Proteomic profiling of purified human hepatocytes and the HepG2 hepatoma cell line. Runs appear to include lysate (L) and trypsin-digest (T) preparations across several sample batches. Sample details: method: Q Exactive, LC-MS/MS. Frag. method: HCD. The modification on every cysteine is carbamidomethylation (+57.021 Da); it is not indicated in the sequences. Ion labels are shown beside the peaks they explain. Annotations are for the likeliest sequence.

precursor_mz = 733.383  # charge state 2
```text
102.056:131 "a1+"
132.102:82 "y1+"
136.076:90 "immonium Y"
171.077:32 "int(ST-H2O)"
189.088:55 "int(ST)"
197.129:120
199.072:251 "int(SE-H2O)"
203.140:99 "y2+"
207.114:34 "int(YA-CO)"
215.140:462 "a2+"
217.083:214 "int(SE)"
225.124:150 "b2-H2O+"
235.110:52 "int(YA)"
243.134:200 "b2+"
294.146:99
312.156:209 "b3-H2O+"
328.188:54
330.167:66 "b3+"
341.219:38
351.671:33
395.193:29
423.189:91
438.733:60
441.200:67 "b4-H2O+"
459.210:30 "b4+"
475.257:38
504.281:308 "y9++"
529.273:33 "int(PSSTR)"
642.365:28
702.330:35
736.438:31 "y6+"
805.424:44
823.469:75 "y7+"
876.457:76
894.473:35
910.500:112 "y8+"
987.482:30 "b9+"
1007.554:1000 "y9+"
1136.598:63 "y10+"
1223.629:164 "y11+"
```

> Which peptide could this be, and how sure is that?
ELSEPSSTRIYAI - 99%

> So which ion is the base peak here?
For m/z 1007.554, the assignment is y9+: the last 9 residues (PSSTRIYAI), charge 1+.

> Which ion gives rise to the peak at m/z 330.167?
mz=330.167; ion=b3+; description=the first 3 residues (ELS), charge 1+

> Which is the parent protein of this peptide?
Carbamoyl-phosphate synthase [ammonia], mitochondrial (CPS1, P31327), residues 842 to 854.

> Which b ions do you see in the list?
b2, b3, b4 and b9.